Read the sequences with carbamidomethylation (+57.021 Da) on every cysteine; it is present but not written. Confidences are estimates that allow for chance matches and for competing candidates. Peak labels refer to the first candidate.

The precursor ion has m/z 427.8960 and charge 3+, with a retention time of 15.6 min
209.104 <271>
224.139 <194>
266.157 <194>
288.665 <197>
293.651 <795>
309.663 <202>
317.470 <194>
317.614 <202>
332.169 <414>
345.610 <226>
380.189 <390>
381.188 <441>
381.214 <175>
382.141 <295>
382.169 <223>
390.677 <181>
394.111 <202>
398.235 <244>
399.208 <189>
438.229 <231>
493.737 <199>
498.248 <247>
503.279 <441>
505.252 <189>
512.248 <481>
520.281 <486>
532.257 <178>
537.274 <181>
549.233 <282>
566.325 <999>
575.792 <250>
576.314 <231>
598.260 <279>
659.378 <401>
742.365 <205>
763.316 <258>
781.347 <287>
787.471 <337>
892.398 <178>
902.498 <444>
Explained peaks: 503.279 (y_4), 659.378 (y_6), 787.471 (y_7), 902.498 (y_8), 520.281 (y_9^2+), 380.189 (b_3), 575.792 (y_10-H2O^2+), 381.188 (int HDK)
Proposed sequence: LEHDKGVDQLK [99%]
Mods: none
Formula: C55H92N16O19
Calculated mass: 1280.6725 Da
Precursor mass error: -4.9 ppm
Matched intensity: 27%
Protein match: GT1-family glycosyltransferase (CCNA_00469, A0A0H3C3T2)
Neutral mass: 1280.666 Da
Stretches of unproven order: L1-E2, G6-V7, D8-K11

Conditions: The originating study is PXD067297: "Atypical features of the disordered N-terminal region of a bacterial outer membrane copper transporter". Derived from Caulobacter vibrioides NA1000. Protein digestion was performed with trypsin. Data acquired on timsTOF Pro.